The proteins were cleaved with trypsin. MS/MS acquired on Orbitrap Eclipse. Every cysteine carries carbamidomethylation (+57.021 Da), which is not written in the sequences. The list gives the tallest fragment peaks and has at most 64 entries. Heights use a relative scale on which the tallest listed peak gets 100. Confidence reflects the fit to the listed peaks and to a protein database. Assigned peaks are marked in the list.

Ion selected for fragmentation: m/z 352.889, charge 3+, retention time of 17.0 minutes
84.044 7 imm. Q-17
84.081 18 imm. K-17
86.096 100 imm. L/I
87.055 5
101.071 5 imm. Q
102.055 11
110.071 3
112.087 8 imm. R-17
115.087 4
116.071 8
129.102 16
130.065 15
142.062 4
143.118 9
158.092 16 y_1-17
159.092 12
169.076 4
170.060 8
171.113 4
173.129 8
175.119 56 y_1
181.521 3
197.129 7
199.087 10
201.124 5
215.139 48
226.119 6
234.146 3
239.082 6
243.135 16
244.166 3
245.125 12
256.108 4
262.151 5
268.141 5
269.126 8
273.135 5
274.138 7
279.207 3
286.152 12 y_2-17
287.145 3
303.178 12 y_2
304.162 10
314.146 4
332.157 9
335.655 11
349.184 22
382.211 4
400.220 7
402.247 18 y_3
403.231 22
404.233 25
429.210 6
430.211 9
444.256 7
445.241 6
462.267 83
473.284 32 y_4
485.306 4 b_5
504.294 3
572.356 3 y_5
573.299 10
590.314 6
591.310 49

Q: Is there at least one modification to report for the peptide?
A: No, there is none to report.

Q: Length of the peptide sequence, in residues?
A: 10 residues in total.

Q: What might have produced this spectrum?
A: LKGSVVAVQR
ID confidence: 98%
Next best: nothing close

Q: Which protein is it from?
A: Uncharacterized protein (TGME49_221870, S8GJI9), residues 810 to 819.